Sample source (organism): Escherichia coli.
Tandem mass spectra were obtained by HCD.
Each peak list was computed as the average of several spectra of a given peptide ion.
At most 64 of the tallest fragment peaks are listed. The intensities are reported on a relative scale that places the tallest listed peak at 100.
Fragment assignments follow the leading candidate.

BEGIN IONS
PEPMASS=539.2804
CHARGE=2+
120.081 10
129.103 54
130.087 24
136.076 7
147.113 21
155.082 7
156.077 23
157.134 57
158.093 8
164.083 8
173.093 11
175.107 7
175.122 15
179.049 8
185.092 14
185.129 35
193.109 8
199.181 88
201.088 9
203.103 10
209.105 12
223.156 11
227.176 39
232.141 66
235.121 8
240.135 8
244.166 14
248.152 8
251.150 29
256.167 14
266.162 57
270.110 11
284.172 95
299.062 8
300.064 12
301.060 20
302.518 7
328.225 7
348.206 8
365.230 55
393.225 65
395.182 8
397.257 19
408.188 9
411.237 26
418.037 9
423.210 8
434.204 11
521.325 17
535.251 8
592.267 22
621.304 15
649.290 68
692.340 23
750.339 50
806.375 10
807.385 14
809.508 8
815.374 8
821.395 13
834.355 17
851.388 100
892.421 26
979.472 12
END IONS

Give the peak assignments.
175.122 (y_1 +R) | 232.141 (y_2 +G) | 434.204 (y_4 +SD) | 535.251 (y_5 +T) | 592.267 (y_6 +G) | 649.290 (y_7 +G) | 750.339 (y_8 +T) | 851.388 (y_9 +T) | 227.176 (b_2 +LL) | 328.225 (b_3 +T) | 158.093 (y_1-NH3) | 834.355 (y_9-NH3) | 199.181 (a_2)

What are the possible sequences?
LLTTGGTSDGR
Probability: 99%